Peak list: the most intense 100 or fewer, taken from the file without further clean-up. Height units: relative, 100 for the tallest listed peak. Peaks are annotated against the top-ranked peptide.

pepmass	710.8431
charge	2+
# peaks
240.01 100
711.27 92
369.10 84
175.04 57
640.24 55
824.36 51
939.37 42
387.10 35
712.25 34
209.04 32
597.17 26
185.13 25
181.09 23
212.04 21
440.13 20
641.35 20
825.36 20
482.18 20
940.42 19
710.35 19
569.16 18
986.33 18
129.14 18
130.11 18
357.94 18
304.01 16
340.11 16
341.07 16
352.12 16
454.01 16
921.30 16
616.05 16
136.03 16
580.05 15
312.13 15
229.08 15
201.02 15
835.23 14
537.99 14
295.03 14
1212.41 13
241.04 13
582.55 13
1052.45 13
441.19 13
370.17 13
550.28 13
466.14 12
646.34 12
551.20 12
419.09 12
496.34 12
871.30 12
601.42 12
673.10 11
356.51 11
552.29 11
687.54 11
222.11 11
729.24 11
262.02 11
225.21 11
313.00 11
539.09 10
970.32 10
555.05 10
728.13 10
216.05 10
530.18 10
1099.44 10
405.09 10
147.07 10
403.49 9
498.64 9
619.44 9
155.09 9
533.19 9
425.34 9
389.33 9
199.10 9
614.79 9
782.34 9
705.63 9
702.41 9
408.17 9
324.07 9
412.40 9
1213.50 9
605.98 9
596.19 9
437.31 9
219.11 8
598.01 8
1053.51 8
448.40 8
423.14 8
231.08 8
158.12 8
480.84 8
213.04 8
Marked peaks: b2 = 240.01, b3 = 369.10, y1 = 175.04, y5 = 640.24, y7 = 824.36, y8 = 939.37, b5 = 597.17, a2 = 212.04, y3 = 440.13, y5 isotope = 641.35, y7 isotope = 825.36, b4 = 482.18, y8 isotope = 940.42, y4 = 569.16, b3-NH3 = 352.12, y2 = 312.13, y2-NH3 = 295.03, y9 = 1052.45, b3 isotope = 370.17, b2-H2O = 222.11, b5 isotope = 598.01, y9 isotope = 1053.51, y3-NH3 = 423.14
Ranking:
* [Ammonia-loss]-QQELDLAAEQHR, 99%
Mods: ammonia loss on the N-terminus
Calculated monoisotopic mass: 1419.6743 Da
Error: -1.8 ppm
Share of listed intensity explained: 38%

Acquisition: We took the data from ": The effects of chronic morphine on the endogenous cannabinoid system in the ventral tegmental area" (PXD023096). The sample was obtained from Rattus norvegicus. Conditions of this sample: strain: Sprague Dawley; material: ventral tegmental area tissue; extract: RIPA lysate, SDS-PAGE in-gel trypsin digest. Acquired on Orbitrap Fusion Lumos. Low-resolution MS/MS; allow 0.5 m/z on fragment masses.